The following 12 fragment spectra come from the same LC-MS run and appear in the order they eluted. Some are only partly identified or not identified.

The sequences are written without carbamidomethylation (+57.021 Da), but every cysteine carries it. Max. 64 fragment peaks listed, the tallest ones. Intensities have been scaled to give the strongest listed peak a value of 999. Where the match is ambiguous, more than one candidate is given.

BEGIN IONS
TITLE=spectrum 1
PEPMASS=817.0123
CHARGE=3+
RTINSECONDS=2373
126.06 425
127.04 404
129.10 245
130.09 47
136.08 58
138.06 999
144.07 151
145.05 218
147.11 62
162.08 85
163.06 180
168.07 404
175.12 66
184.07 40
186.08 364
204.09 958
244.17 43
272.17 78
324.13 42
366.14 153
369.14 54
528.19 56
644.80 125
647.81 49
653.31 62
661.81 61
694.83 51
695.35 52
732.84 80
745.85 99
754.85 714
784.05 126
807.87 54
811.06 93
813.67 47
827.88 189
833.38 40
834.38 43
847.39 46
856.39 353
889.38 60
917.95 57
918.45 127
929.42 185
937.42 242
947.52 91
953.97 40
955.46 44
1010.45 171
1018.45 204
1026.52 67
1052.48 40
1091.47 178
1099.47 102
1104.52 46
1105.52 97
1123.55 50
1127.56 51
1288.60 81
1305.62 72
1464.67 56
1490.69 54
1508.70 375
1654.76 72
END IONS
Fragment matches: no assignments
Candidate peptides: no reliable match

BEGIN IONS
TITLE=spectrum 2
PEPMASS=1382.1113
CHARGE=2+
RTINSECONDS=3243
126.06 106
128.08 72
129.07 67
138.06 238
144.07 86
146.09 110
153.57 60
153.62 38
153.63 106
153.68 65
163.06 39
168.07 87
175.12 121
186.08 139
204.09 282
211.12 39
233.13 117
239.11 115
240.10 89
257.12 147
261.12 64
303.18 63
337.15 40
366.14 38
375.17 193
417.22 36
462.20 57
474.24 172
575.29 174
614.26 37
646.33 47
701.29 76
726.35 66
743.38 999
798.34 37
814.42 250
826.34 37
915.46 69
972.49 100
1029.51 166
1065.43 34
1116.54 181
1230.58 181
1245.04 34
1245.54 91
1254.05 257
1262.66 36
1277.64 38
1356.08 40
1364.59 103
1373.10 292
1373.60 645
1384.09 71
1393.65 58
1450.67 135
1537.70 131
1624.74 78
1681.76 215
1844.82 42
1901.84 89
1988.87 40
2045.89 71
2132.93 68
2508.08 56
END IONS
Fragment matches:
  175.12 y1
  303.18 y2
  417.22 y3
  474.24 y4
  575.29 y5
  646.33 y6
  743.38 y7
  814.42 y8
  915.46 y9
  972.49 y10
  1029.51 y11
  1116.54 y12
  1230.58 y13
  1393.65 y14
  1450.67 y15
  1537.70 y16
  1624.74 y17
  1681.76 y18
  1844.82 y19
  1901.84 y20
  1988.87 y21
  2045.89 y22
  2132.93 y23
  1254.05 y26++
  257.12 b2
  726.35 y7-NH3
  1245.04 y26-H2O++
  1245.54 y26-NH3++
  239.11 b2-H2O
  240.10 b2-NH3
  337.15 b3-NH3
  614.26 b5-NH3
  701.29 b6-NH3
  1065.43 b10-NH3
  1373.10 precursor-H2O++
  1373.60 precursor-NH3++
  233.13 PY-CO internal
  261.12 PY internal
  375.17 PYN internal
  462.20 PYNS internal
Candidate peptides:
1. QQPYNSGSGYGSSGYNSGGTAPATGNQR [almost certain]
PTMs: none; Explained intensity: 75%

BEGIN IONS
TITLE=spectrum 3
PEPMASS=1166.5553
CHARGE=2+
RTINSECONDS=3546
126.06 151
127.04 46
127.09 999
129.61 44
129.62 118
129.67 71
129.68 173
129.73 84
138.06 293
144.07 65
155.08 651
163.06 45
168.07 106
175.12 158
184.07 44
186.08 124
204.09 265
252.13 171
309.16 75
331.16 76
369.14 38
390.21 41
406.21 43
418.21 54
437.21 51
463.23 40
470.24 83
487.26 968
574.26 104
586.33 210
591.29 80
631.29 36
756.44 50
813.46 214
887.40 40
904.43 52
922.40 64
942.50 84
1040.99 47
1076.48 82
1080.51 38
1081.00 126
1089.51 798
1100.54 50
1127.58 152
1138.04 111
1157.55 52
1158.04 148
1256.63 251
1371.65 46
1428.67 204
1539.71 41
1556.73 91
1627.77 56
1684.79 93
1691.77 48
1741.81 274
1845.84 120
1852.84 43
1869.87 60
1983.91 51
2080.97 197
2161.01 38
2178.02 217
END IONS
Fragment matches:
  175.12 y1
  390.21 y3
  487.26 y4
  586.33 y5
  756.44 y7
  813.46 y8
  942.50 y9
  1127.58 y11
  1256.63 y12
  1371.65 y13
  1428.67 y14
  1556.73 y15
  1627.77 y16
  1684.79 y17
  1741.81 y18
  1869.87 y19
  1983.91 y20
  2080.97 y21
  1040.99 y21++
  2178.02 y22
  1089.51 y22++
  1138.04 y23++
  155.08 b2
  252.13 b3
  463.23 b5
  591.29 b6
  904.43 b10
  1076.48 b12
  1845.84 b20
  470.24 y4-NH3
  1539.71 y15-NH3
  1852.84 y19-NH3
  2161.01 y22-NH3
  1080.51 y22-H2O++
  1081.00 y22-NH3++
  574.26 b6-NH3
  631.29 b7-NH3
  887.40 b10-NH3
  127.09 a2
  1157.55 precursor-H2O++
  1158.04 precursor-NH3++
  309.16 PPN internal
  406.21 PPPN internal
  437.21 PPNQ internal
Candidate peptides:
1. GPPPNQGGAQGDEGQEGGIVPSQR [almost certain]
PTMs: none; Explained intensity: 79%

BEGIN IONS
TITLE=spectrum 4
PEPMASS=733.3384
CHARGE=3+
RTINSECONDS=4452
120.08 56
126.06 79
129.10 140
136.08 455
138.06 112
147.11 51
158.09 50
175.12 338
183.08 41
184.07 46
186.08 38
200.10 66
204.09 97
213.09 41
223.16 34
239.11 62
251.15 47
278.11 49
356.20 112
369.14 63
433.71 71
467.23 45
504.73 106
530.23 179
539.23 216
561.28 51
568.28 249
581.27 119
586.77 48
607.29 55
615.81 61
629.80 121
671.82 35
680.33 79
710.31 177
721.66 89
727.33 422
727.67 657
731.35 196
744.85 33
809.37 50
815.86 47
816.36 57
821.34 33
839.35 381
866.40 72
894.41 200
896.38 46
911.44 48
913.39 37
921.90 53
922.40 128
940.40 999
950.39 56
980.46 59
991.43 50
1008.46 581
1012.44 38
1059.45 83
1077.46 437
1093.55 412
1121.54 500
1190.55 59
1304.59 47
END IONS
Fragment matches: no assignments
Candidate peptides: none found

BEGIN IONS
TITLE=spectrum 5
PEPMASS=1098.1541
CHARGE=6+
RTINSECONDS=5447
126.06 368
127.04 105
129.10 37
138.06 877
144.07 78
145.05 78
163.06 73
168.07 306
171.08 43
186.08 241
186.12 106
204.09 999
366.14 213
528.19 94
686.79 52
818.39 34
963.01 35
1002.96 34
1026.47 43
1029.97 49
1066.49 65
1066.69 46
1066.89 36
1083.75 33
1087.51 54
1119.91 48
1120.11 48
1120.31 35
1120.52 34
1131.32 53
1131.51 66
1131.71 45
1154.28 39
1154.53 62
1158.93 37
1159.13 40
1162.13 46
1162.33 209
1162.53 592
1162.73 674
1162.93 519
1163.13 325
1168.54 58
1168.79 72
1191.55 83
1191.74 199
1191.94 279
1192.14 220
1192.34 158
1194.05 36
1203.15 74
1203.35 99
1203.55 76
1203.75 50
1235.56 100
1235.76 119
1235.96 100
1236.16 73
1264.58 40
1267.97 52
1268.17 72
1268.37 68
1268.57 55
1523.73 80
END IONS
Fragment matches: no assignments
Candidate peptides: none found

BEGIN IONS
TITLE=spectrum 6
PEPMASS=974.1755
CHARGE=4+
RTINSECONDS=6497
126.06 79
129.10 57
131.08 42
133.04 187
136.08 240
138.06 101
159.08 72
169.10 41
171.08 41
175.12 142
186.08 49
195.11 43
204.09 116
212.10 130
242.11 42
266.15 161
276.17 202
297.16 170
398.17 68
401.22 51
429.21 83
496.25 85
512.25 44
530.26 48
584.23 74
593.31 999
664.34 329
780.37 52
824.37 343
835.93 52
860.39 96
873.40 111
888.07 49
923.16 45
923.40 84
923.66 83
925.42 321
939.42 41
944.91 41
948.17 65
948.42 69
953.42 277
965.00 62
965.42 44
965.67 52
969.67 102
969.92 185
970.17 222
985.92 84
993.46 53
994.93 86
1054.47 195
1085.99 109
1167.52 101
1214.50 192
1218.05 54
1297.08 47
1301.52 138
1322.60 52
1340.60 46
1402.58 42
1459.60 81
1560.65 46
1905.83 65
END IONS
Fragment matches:
  175.12 y1
  276.17 y2
  496.25 y4
  593.31 y5
  297.16 y5++
  664.34 y6
  824.37 y7
  925.42 y8
  1054.47 y9
  1214.50 y10
  1301.52 y11
  1402.58 y12
  1459.60 y13
  1560.65 y14
  994.93 y18++
  398.17 b4
  584.23 b6
  993.46 b11
  873.40 b17++
  1905.83 b18
  953.42 b18++
  1085.99 b21++
  1167.52 b22++
  1218.05 b23++
  1297.08 b25++
  1340.60 b26++
  985.92 y18-H2O++
  944.91 b18-NH3++
  159.08 a2
  969.67 precursor-H2O++++
  969.92 precursor-NH3++++
  169.10 PA internal
  195.11 PP internal
  212.10 PN internal
  266.15 PPA internal
  429.21 PPAY internal
  530.26 PPAYT internal
  133.04 imm. C(cam)
  136.08 imm. Y
  970.17 precursor-NH3++++ M+1
Candidate peptides:
1. ADPNGEGPAALHVEQCVCPPAYTGTSCETCAPGYTR [almost certain]
PTMs: only the fixed ones; Explained intensity: 80%

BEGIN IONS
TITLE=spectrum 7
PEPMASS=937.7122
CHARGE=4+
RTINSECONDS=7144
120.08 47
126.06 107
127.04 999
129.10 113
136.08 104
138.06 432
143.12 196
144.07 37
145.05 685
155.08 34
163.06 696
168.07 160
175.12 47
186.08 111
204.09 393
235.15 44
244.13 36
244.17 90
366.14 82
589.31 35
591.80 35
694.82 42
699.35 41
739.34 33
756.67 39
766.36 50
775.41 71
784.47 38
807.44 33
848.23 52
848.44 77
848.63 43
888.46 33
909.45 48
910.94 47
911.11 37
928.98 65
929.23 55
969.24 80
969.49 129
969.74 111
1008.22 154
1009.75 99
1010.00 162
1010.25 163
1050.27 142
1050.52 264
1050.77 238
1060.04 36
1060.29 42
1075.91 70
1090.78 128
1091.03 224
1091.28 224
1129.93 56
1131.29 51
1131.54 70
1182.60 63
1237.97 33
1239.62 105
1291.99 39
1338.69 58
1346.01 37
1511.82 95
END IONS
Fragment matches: no assignments
Candidate peptides: none found

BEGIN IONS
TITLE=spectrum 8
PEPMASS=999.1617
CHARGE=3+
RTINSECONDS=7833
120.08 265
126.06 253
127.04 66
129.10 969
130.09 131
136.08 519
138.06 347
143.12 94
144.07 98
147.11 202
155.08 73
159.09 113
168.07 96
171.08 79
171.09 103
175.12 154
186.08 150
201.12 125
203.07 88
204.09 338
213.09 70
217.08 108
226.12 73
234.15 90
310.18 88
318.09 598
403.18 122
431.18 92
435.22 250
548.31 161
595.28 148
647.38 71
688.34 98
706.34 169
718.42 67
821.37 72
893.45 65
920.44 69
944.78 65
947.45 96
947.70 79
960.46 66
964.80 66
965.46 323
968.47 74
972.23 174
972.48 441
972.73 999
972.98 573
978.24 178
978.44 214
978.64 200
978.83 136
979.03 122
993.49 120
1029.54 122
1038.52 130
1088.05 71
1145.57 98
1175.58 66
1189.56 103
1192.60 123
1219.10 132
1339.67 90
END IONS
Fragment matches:
  147.11 y1
  234.15 y2
  435.22 y4
  548.31 y5
  647.38 y6
  718.42 y7
  1029.54 y10
  1192.60 y11
  1339.67 y12
  960.46 y17++
  1038.52 y19++
  1088.05 y20++
  1145.57 y21++
  1219.10 y22++
  203.07 b2
  318.09 b3
  431.18 b4
  706.34 b6
  821.37 b7
  920.44 b8
  129.10 y1-H2O
  130.09 y1-NH3
  1175.58 y11-NH3
  688.34 b6-H2O
  403.18 a4
  993.49 precursor-NH3+++
  120.08 imm. F
  136.08 imm. Y
Candidate peptides:
1. SDDIKFDVGVVENTHFYSSHAVISNSK [almost certain]
PTMs: none; Explained intensity: 44%

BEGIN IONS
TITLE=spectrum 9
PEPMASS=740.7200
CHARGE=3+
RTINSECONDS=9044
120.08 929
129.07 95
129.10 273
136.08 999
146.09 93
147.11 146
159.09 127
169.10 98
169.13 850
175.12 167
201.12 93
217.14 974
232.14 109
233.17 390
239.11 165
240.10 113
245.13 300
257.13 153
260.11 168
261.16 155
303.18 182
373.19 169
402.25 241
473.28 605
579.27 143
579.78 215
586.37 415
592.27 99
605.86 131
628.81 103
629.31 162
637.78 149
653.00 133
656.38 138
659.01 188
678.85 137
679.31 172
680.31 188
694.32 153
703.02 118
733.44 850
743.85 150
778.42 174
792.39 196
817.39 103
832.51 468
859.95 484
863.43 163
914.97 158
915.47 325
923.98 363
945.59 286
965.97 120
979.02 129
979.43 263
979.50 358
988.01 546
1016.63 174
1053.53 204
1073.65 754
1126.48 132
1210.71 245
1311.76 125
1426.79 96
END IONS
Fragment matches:
  175.12 y1
  232.14 y2
  303.18 y3
  402.25 y4
  473.28 y5
  586.37 y6
  733.44 y7
  832.51 y8
  945.59 y9
  1016.63 y10
  1073.65 y11
  1210.71 y12
  605.86 y12++
  1311.76 y13
  656.38 y13++
  1426.79 y14
  778.42 y15++
  859.95 y16++
  923.98 y17++
  988.01 y18++
  659.01 y18+++
  1053.53 y19++
  245.13 b2
  373.19 b3
  637.78 b11++
  694.32 b12++
  743.85 b13++
  817.39 b14++
  914.97 y17-H2O++
  915.47 y17-NH3++
  979.50 y18-NH3++
  217.14 a2
  129.07 GA internal
  233.17 FI-CO internal
  239.11 TH internal
  257.13 QQ internal
  260.11 MQ internal
  261.16 FI internal
  120.08 imm. F
  136.08 imm. Y
Candidate peptides:
1. IMQQYEDTHGALVFIAVAGR selected as M+1 [highly likely]
PTMs: none; Explained intensity: 75%
Probable co-eluting peptide: LYGHSHFISDVVLSSDGNYALSGSWDK/4 at m/z 739.36, with y1 147.11, y5 592.27, y6 679.31, y7 792.39, y8 863.43

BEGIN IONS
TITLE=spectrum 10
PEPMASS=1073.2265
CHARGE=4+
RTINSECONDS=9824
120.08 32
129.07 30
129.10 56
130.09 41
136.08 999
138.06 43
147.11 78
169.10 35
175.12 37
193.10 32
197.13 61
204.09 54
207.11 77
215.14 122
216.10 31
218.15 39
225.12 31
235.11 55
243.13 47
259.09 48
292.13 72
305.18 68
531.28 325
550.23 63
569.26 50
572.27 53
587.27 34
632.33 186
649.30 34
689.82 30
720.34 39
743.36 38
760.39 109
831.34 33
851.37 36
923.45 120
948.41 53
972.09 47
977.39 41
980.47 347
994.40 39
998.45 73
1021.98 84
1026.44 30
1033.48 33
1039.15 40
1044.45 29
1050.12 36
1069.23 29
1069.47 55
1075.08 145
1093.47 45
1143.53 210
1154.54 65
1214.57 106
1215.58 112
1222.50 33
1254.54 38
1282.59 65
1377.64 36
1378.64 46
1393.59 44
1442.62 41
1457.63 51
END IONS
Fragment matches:
  147.11 y1
  218.15 y2
  305.18 y3
  531.28 y5
  632.33 y6
  760.39 y7
  923.45 y8
  980.47 y9
  1143.53 y10
  572.27 y10++
  1214.57 y11
  1377.64 y12
  243.13 b2
  587.27 b5
  831.34 b7
  994.40 b8
  1093.47 b9
  1222.50 b10
  129.10 y1-H2O
  130.09 y1-NH3
  743.36 y7-NH3
  225.12 b2-H2O
  569.26 b5-H2O
  215.14 a2
  129.07 GA internal
  207.11 AY-CO internal
  216.10 NT internal
  235.11 AY internal
  259.09 EE internal
  292.13 QY internal
  136.08 imm. Y
  1215.58 y11 M+1
  1378.64 y12 M+1
Candidate peptides:
1. EIENTEDYVEEVYDASQYHGQDGLGAYAYGYQTPESAK [highly likely]
PTMs: none; Explained intensity: 71%

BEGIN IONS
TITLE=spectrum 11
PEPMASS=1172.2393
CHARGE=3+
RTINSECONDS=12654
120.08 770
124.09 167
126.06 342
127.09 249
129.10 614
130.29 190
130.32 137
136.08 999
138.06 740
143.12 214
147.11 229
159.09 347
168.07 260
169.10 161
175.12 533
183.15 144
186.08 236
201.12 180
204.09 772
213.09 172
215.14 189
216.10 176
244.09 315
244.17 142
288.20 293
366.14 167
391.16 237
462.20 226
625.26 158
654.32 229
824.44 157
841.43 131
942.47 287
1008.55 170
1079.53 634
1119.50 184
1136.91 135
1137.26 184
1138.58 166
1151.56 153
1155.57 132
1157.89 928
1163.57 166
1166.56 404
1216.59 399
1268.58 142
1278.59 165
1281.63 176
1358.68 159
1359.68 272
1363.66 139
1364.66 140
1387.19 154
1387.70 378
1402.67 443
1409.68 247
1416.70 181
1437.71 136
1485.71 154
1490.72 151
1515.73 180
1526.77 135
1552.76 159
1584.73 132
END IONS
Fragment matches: no assignments
Candidate peptides: unassigned

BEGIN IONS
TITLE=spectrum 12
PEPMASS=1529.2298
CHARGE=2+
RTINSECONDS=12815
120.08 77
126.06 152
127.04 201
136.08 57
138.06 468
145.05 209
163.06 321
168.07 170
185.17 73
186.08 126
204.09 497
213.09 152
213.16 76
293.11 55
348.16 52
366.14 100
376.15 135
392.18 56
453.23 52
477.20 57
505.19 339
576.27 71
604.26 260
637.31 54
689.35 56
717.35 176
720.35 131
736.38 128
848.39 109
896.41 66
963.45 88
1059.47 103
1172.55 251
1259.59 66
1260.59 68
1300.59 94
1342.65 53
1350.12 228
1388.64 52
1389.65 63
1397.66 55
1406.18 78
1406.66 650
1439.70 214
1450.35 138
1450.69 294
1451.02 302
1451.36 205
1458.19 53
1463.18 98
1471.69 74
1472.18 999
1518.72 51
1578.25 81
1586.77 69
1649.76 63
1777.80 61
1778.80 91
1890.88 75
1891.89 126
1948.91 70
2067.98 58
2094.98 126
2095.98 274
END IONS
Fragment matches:
  963.45 y8
  637.31 b6
  736.38 b7
  896.41 b8
  1059.47 b9
  1172.55 b10
  1259.59 b11
  1406.66 b12
  1777.80 b16
  1890.88 b17
  2094.98 b19
  1471.69 b26++
  848.39 y7-H2O
  1388.64 b12-H2O
  1397.66 b25-NH3++
  1463.18 b26-NH3++
  376.15 PDY internal
  392.18 YEV internal
  505.19 PDYE internal
  604.26 PDYEV internal
  717.35 PDYEVL internal
  120.08 imm. F
  136.08 imm. Y
  1260.59 b11 M+1
  1389.65 b12-H2O M+1
  1778.80 b16 M+1
  1891.89 b17 M+1
  2095.98 b19 M+1
Candidate peptides:
1. VQQSHGVCYISFGGQELGFPDYEVLMP [highly likely]
PTMs: only the fixed ones; Explained intensity: 38%

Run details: The sample was taken from Bombyx mori. The peptides come from proteins digested with trypsin. Spectra from Q Exactive HF, fragmentation method HCD.